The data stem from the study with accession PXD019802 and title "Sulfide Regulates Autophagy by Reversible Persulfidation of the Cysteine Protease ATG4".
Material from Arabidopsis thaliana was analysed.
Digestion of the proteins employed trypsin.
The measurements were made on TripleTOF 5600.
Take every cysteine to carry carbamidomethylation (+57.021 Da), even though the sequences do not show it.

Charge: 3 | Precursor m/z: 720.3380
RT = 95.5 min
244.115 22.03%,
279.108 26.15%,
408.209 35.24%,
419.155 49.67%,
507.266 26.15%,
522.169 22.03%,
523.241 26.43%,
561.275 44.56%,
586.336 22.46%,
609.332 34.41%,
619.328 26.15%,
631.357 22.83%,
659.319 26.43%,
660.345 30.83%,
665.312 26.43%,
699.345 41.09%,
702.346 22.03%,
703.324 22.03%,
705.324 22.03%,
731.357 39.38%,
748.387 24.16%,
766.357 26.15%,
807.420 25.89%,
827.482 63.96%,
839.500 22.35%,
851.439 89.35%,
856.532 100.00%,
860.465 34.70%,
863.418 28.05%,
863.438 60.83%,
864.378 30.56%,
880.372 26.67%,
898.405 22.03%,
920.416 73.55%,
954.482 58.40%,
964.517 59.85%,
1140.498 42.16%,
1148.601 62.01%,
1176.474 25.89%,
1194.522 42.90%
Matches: {"FICVVEYGGDVGPTFCNPK": "probable"}
PTMs: only the fixed ones | Elemental formula: C97H143N23O29S2 | Matched intensity: 15% | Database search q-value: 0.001
Fragment annotation:
920.416 y(8)
1140.498 b(10)
863.418 y(7)
665.312 y(5)
619.328 b(5)
766.357 y(6)